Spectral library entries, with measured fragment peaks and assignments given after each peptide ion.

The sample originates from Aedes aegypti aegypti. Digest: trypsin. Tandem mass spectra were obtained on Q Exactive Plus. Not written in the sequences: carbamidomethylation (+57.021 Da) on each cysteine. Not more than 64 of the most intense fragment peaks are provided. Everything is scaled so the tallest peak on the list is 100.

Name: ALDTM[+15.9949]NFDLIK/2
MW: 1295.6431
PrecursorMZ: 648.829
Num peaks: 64
101.072 4
110.072 26
120.081 22 imm F
126.055 3
129.102 18 y1-H2O
130.086 17 y1-NH3
136.076 10
147.113 33 y1
153.066 4
157.133 100 a2
167.081 3
175.119 3
185.092 3
185.128 33 b2
189.087 6 internal DT-CO
201.122 4 internal LD-CO
209.103 3
217.082 7 internal DT
219.149 9
229.118 7 internal LD
235.119 5
247.144 3
249.090 4 internal TM[+15.9949]
257.124 3
260.197 15 y2
262.119 3 internal NF
276.134 3
286.646 3
300.155 11 b3
317.110 4
319.139 3
373.280 10 y3
377.144 4 internal NFD
401.203 3 b4
488.307 11 y4
490.231 5 internal NFDL
492.254 4
499.256 5 y8^2+
524.765 3
547.763 10 y9-H2O^2+
584.284 4
604.310 3 y10-H2O^2+
625.227 5
635.377 9 y5
675.368 8
740.253 4
749.420 17 y6
778.392 3
779.388 4
788.449 4
832.456 9 y7-CH4SO
836.306 3
845.472 12
853.334 4
896.454 12 y7
933.503 11 y8-CH4SO
958.550 5
997.502 12 y8
1030.526 5
1031.513 3
1048.529 26 y9-CH4SO
1094.522 5 y9-H2O
1096.557 3
1112.528 25 y9
Certainty: very strong, 99%

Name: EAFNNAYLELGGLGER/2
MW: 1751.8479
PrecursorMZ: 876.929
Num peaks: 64
101.072 6
102.055 6 a1
110.072 42
120.081 69 imm F
126.055 12
129.102 26
136.076 43 imm Y
141.102 10
155.082 8
167.081 7
169.097 15
173.092 15 a2
175.119 21 y1
183.076 7 b2-H2O
183.149 6
187.071 10 internal GE
195.113 7
199.107 9
200.139 6
201.086 29 b2
227.102 19
229.093 12 internal NN
240.133 7
253.082 8
262.118 16 internal FN
280.164 7
283.175 9
300.129 10 internal NNA
330.144 7 b3-H2O
341.145 30
359.133 10
361.184 18 y3
376.160 8 internal FNN
426.235 10
430.173 8
447.195 7 internal AFNN
454.228 11
531.219 7
531.288 14 y5
541.202 8
542.187 7
558.233 8 b5-H2O
559.213 18 b5-NH3
575.323 7
588.310 59 y6
612.238 11
613.223 6
629.268 27 b6-H2O
630.254 25 b6-NH3
647.273 9 b6
672.374 7
701.394 52 y7
769.425 12
812.428 6 y8-H2O
830.436 69 y8
928.901 8
929.397 15
937.900 9
938.404 17
943.520 89 y9
1106.583 100 y10
1177.620 40 y11
1291.662 26 y12
1405.710 22 y13
Certainty: very strong, 99%

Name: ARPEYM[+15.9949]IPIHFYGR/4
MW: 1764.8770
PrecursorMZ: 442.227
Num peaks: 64
110.071 79 imm H
120.081 79 imm F
129.102 23
130.065 25
130.086 9
136.076 100 imm Y
147.113 8
159.091 37
169.133 25
173.128 16
175.119 49 y1
183.149 36 internal IP-CO
185.164 10
187.144 12
197.127 16
201.123 8
211.119 21 b2-NH3
211.143 11 internal IP
226.129 9
228.145 14 b2
230.078 9
232.140 10 y2
233.132 13
251.150 10 internal IH
277.658 8
283.142 10
290.144 23
326.183 14
334.697 29
340.169 62 y5^2+
348.202 10 internal PIH
350.674 8
364.699 9
382.673 13 b6^2+
393.221 17
395.203 25 y3
396.222 13
413.253 8
419.185 20
423.108 11
426.231 9
445.237 33 y7^2+
454.241 46 b4
470.247 9
501.780 10 y8^2+
526.281 10
532.272 79
542.271 56 y4
567.328 9
582.302 23
589.306 10 a5
599.333 40
617.302 48 b5
631.338 35
646.364 11
655.319 11
668.440 9
673.362 11
679.330 51 y5
728.394 24
764.338 19 b6
792.412 11 y6
795.445 13
889.470 19 y7
Certainty: very strong, 99%

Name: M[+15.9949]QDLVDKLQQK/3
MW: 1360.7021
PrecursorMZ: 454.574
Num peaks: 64
101.071 18 imm Q
102.055 8
110.072 100
115.087 4
120.081 37
126.055 9
129.066 6
129.102 78 y1-H2O
130.086 25 y1-NH3
136.076 54
141.102 9
147.113 34 y1
157.133 3
165.069 17
167.118 6
169.097 8
169.134 8
175.119 15
181.109 5
183.149 6
185.165 9
195.112 10
197.128 8
201.123 21
209.104 3
212.102 6 b2-CH4SO
226.118 10
229.118 11
232.140 9
235.119 9
240.134 7
242.150 4
244.129 7
250.118 9
258.145 11 y2-NH3
265.045 3
275.170 9 y2
276.100 9 b2
282.072 7
283.145 13
294.179 6
314.196 4 y5-NH3^2+
322.707 9 y5^2+
327.130 4 b3-CH4SO
380.221 20 y6^2+
385.218 10 y3-H2O
386.204 12 y3-NH3
391.127 12 b3
403.221 8
412.549 6
429.754 14 y7^2+
433.241 10 parent-CH4SO^3+
440.210 10 b4-CH4SO
448.897 6 parent-NH3^3+
486.297 9 y8^2+
504.213 7 b4
516.314 21 y4
543.811 7 y9^2+
597.261 13
599.327 16 y10-NH3^2+
613.335 3
644.407 9 y5
759.434 22 y6
858.500 4 y7
Certainty: very strong, 99%